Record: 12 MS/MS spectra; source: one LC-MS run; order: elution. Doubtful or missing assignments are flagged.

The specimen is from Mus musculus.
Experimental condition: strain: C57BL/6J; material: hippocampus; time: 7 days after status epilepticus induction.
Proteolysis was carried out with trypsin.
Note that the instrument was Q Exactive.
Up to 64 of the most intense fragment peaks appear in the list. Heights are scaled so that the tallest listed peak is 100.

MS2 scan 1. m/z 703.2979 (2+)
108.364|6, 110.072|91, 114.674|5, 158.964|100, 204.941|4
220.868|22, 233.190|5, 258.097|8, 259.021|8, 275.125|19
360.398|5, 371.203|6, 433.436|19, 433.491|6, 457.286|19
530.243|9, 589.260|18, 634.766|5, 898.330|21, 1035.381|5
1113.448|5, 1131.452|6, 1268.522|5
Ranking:
1. HHEDEIDHHSK, carrying a sodium ion in place of a proton (+21.982 Da) at an undetermined site	40%
What each peak is:
- imm. H, 110.07
- b7, 898.33
- b2, 275.13
- y3, 371.20
- y9-H2O, 1113.45
- b8, 1035.38
- y10, 1268.52
- y10^2, 634.77

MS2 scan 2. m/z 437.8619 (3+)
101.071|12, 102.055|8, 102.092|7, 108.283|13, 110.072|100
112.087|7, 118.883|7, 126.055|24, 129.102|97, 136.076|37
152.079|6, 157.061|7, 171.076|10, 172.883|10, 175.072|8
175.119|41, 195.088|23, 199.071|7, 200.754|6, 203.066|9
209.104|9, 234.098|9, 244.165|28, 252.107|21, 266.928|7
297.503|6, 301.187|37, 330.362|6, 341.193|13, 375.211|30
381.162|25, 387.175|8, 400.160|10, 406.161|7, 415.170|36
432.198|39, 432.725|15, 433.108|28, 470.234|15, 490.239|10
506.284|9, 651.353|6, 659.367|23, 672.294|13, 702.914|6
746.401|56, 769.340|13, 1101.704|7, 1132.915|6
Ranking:
1. HGGYQPSDEH[Carbamidomethyl]K	75%
What each peak is:
- imm. H, 110.07
- y1-H2O, 129.10
- imm. Y, 136.08
- b4, 415.17
- b2, 195.09
- b3, 252.11
- y3, 470.23
- y6, 769.34
- y2, 341.19
- y5, 672.29
- imm. Q, 101.07
- b3-H2O, 234.10
- imm. E, 102.06
- a4, 387.18

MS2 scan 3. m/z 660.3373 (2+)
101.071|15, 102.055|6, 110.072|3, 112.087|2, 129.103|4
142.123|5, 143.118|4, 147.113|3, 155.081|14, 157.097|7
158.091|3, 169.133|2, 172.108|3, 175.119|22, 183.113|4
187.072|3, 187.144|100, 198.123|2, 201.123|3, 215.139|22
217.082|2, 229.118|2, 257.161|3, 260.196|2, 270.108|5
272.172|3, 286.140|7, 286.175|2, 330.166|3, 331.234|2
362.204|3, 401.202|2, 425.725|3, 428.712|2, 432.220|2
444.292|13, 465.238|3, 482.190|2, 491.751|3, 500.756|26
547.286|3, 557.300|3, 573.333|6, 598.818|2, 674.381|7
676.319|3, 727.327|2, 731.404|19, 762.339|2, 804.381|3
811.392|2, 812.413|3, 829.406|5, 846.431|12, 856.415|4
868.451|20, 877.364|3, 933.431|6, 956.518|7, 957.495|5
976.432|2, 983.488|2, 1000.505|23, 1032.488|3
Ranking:
1. TVGKEAFSHSQK at M+1	40%
2. DGM[Oxidation]RLGLSTTPR	5%
More than one sequence is compatible with the scan.
What each peak is for the leading candidate:
- imm. Q, 101.07
- imm. E, 102.06
- y8, 933.43
- y1-H2O, 129.10
- b2-H2O, 183.11
- y2-H2O, 257.16
- y1, 147.11
- b2, 201.12
- y3, 362.20
- imm. H, 110.07

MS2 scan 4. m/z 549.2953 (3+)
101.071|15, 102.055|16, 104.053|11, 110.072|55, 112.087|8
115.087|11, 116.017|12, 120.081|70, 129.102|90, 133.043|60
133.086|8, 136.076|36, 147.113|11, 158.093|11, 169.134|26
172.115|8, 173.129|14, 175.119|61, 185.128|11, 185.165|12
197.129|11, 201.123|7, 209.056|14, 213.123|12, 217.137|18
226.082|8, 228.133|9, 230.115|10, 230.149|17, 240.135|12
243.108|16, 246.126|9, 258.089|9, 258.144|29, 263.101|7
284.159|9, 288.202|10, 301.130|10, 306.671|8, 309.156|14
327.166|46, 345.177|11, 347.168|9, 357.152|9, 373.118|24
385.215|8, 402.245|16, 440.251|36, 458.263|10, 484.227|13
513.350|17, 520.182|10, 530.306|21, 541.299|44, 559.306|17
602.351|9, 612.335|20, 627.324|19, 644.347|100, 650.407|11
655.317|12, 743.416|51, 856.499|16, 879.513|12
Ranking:
1. [Carbamidomethyl]-VTSLTAC[Carbamidomethyl]LVNQNLR	75%
What each peak is:
- y5, 644.35
- a1, 129.10
- y1, 175.12
- imm. C(cam), 133.04
- y6, 743.42
- b3-H2O, 327.17
- b5-H2O, 541.30
- b4-H2O, 440.25
- b2, 258.14
- y4, 530.31
- b6-H2O, 612.34
- y5-NH3, 627.32
- b5, 559.31
- a2, 230.15
- y3, 402.25
- NQ internal, 243.11
- y7, 856.50
- imm. Q, 101.07
- SL-CO internal, 173.13
- b2-H2O, 240.14
- y1-NH3, 158.09
- b3, 345.18
- y2, 288.20
- b4, 458.26
- NQN internal, 357.15
- NL internal, 228.13
- imm. R-NH3, 112.09
- y3-NH3, 385.22
- SL internal, 201.12

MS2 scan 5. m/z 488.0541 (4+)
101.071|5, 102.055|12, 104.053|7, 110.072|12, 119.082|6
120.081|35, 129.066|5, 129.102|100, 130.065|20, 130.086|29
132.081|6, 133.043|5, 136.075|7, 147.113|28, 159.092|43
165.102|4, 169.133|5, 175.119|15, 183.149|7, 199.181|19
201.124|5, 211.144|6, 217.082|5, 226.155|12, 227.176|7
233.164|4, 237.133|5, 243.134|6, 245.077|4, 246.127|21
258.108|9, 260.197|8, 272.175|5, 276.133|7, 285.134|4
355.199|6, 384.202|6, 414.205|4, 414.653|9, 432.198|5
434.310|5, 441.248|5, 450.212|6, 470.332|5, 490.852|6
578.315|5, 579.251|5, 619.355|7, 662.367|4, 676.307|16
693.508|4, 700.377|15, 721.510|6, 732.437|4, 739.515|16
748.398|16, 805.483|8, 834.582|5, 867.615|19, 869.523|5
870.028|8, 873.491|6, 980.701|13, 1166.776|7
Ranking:
1. IPKEQWWLKLRPILK at M+1	99%
Matched intensity: 48% | Protein: ATP-dependent 6-phosphofructokinase, muscle type (Pfkm, P47857)
What each peak is:
- y1-H2O, 129.10
- imm. W, 159.09
- y1-NH3, 130.09
- y1, 147.11
- y7, 867.62
- y6, 739.52
- y8, 980.70
- imm. E, 102.06
- y12^2, 805.48
- y2, 260.20
- y13^2 M+1, 870.03
- y9, 1166.78
- a2, 183.15
- y8^2, 490.85
- PKE internal, 355.20
- b2, 211.14
- imm. Q, 101.07
- y7^2, 434.31
- y13^2, 869.52
- y4, 470.33

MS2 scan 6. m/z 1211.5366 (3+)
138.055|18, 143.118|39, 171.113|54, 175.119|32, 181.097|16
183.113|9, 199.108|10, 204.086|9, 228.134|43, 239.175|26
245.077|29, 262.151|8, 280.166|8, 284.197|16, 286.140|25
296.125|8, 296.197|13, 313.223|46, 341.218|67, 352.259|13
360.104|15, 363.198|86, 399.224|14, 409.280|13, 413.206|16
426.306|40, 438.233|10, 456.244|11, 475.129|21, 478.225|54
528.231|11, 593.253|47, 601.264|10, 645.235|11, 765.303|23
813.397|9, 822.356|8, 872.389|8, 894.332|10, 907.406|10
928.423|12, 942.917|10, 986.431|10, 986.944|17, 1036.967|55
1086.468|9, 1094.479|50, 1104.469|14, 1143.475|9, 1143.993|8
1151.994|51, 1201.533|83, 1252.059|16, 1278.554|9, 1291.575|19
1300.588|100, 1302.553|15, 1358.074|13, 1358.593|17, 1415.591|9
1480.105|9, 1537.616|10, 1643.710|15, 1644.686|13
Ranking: unknown

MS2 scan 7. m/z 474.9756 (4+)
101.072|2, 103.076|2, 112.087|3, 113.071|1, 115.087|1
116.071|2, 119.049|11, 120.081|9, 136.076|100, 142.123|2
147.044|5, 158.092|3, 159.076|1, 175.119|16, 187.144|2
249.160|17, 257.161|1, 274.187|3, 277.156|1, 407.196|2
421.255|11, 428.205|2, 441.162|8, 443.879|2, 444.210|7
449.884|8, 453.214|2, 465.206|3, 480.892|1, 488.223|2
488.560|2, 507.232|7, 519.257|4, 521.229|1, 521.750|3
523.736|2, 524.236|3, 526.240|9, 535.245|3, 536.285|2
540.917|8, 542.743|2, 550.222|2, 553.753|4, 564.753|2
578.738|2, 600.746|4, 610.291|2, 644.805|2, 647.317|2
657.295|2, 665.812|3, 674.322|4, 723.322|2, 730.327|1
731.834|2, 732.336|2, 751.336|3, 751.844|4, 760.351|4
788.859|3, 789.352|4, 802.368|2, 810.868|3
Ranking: unknown

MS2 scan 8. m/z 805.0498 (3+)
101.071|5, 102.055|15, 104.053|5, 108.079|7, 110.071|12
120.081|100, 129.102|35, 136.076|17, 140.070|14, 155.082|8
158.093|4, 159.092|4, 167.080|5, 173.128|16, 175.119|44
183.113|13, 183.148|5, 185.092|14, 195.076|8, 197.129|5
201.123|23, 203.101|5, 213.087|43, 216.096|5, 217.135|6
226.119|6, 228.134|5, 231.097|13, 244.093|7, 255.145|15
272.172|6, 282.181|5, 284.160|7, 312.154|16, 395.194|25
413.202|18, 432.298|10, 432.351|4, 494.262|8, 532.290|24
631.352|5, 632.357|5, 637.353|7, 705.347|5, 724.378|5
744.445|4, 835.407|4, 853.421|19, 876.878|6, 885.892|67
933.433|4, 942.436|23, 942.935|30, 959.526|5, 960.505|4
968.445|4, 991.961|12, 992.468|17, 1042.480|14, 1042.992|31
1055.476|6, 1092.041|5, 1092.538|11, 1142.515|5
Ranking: no peptide assigned

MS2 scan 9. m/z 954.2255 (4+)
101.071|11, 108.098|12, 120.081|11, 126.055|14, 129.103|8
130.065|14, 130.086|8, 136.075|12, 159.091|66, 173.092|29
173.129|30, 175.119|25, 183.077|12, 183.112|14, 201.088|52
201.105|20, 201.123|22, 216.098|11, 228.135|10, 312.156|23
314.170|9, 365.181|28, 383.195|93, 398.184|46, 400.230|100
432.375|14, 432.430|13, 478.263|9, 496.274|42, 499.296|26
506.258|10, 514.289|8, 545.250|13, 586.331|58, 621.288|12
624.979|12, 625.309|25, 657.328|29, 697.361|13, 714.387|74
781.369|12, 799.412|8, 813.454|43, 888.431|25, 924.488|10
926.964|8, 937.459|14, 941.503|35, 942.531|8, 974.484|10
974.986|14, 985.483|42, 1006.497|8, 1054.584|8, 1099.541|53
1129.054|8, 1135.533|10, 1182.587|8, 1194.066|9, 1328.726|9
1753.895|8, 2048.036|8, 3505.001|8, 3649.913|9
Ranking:
1. EALSIIGDINTTTVSTPMPPPVDDSWLQVQSVPAGR with a sodium ion in place of a proton (+21.982 Da); the site is not settled	40%
What each peak is:
- y4, 400.23
- b4-H2O, 383.20
- y7, 714.39
- imm. W, 159.09
- y6, 586.33
- y20^2, 1099.54
- b2, 201.09
- y8, 813.45
- b5-H2O, 496.27
- y18^2, 985.48
- y9, 941.50
- LS-CO internal, 173.13
- a2, 173.09
- y5, 499.30
- y16^2, 888.43
- y1, 175.12
- LS internal, 201.12
- LS-H2O internal, 183.11
- y7-NH3, 697.36
- b2-H2O, 183.08
- y14-H2O^2, 781.37
- imm. Q, 101.07
- NT internal, 216.10
- IN internal, 228.14
- y9-NH3, 924.49
- b3, 314.17
- b8, 799.41
- y10, 1054.58
- b5, 514.29

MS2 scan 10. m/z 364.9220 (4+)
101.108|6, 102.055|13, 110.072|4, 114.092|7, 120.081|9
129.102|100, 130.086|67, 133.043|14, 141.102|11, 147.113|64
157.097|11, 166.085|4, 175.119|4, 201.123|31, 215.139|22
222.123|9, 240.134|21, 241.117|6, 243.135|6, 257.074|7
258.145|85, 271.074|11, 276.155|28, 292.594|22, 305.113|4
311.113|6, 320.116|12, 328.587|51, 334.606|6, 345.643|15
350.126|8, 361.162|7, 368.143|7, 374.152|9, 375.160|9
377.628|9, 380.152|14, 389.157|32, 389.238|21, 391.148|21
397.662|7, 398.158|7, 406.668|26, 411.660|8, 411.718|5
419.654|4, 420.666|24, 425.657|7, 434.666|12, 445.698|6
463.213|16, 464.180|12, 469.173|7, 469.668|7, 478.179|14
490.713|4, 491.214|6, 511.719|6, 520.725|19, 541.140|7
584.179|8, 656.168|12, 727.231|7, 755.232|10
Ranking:
1. DIC[Carbamidomethyl]NDVLSLLEK plus a calcium ion in place of two protons (+37.947 Da), site not determined	90%
Protein: 14-3-3 protein zeta/delta (Ywhaz, P63101)
What each peak is:
- y1-H2O, 129.10
- y2-H2O, 258.15
- y1-NH3, 130.09
- y1, 147.11
- y2, 276.16
- y3, 389.24
- imm. C(cam), 133.04
- imm. E, 102.06
- b5, 656.17
- b6, 755.23
- b4, 541.14
- imm. K, 101.11

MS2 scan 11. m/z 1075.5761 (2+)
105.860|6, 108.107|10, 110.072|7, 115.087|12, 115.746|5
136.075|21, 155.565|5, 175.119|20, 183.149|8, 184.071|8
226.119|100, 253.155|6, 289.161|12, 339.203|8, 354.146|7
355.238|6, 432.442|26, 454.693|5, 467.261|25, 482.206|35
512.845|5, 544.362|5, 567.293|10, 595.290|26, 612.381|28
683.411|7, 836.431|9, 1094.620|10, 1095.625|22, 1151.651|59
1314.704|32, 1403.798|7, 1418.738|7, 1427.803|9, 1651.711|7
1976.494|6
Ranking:
1. C[Pyro-carbamidomethyl]LPQIQLYGPTNVAPIINR	70%
What each peak is:
- PQ internal, 226.12
- y11, 1151.65
- b4, 482.21
- y12, 1314.70
- y5, 612.38
- b5, 595.29
- PQIQ internal, 467.26
- imm. Y, 136.08
- y1, 175.12
- y2, 289.16
- a5, 567.29
- y10, 1094.62
- y13, 1427.80
- b7, 836.43
- LPQ internal, 339.20
- b3, 354.15

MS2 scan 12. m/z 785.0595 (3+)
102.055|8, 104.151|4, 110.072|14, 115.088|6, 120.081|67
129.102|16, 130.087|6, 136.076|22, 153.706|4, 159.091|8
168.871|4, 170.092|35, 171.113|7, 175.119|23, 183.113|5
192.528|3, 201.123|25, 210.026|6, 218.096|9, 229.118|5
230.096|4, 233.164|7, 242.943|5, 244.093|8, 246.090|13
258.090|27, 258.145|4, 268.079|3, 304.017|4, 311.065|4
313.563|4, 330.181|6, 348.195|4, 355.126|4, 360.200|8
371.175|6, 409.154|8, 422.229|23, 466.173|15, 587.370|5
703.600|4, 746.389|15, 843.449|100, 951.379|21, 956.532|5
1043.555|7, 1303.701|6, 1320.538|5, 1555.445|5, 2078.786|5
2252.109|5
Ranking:
1. [Carbamidomethyl]-GMYGIENEVFLSLPC[Carbamidomethyl]ILNAR	75%
What each peak is:
- y7, 843.45
- imm. F, 120.08
- PC[Carbamidomethyl] internal, 258.09
- LS internal, 201.12
- y1, 175.12
- y7^2, 422.23
- imm. Y, 136.08
- b8, 951.38
- y6, 746.39
- b4, 466.17
- b2, 246.09
- a2, 218.10
- b3, 409.15
- imm. E, 102.06
- EN internal, 244.09
- y3, 360.20
- GI internal, 171.11
- y9, 1043.56
- y11, 1303.70
- LPC[Carbamidomethyl] internal, 371.18
- LS-H2O internal, 183.11
- EV internal, 229.12
- y8, 956.53
- PC[Carbamidomethyl]-CO internal, 230.10